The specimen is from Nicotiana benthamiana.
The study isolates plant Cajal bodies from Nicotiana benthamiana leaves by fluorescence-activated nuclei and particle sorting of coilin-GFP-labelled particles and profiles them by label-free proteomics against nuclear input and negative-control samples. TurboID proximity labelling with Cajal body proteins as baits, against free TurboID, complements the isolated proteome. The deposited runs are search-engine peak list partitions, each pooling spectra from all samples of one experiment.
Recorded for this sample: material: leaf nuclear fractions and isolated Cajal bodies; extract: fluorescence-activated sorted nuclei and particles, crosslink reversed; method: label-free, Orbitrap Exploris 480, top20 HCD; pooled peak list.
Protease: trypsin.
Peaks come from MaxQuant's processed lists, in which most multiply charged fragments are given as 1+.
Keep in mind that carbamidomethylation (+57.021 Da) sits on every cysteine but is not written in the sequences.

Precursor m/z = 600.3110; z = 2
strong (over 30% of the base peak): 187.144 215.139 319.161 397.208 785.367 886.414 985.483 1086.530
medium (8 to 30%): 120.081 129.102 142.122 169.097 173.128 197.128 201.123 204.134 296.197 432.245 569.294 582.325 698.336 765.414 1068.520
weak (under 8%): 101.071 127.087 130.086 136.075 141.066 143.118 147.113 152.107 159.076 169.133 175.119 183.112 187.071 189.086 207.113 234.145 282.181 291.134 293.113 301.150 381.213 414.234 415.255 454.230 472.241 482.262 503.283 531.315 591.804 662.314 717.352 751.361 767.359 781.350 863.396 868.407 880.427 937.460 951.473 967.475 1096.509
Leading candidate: ITVTSESTFSK
Conf.: leaning, 65%
Other contenders: ITVTSDTTFSK [doubtful, 35%]
More than one peptide fits the precursor and some of the fragments.
What each peak is (first sequence): imm F (120.081); y1-H2O (129.102); y1-NH3 (130.086); y1 (147.113); int TV-CO (173.128); int TV-H2O (183.112); a2 (187.144); int TS (189.086); b2-H2O (197.128); int TV (201.123); b2 (215.139); y2 (234.145); b3-H2O (296.197); y3 (381.213); b4 (415.255); y4 (482.262); y5 (569.294); precursor-NH3++ (591.804); y6 (698.336); y7-H2O (767.359); y7 (785.367); y8-H2O (868.407); y8 (886.414); y9-H2O (967.475); y9 (985.483); y10-H2O (1068.520); y10 (1086.530)